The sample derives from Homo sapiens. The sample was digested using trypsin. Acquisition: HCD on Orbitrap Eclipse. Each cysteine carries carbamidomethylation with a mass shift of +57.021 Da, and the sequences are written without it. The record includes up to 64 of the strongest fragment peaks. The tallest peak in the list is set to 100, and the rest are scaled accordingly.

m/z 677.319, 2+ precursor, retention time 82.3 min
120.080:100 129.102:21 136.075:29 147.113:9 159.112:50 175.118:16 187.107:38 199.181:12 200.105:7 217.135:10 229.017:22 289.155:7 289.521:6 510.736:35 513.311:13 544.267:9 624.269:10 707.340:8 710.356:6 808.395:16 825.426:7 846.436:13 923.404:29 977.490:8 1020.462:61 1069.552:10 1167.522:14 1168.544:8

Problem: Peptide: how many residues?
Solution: Its length is 11 residues.

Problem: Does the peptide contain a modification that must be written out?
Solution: Nope.

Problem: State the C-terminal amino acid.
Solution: Lysine, written K.

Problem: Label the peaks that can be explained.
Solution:
147.113 y1
544.267 y4
707.340 y5
808.395 y6
923.404 y7
1020.462 y8
510.736 y8++
1167.522 y9
187.107 b2
129.102 y1-H2O
159.112 a2
624.269 PDTYF internal
120.080 immonium F
136.075 immonium Y

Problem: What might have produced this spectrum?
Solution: SVFPDTYFSYK (confidence 0.99)

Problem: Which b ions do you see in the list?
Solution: b2.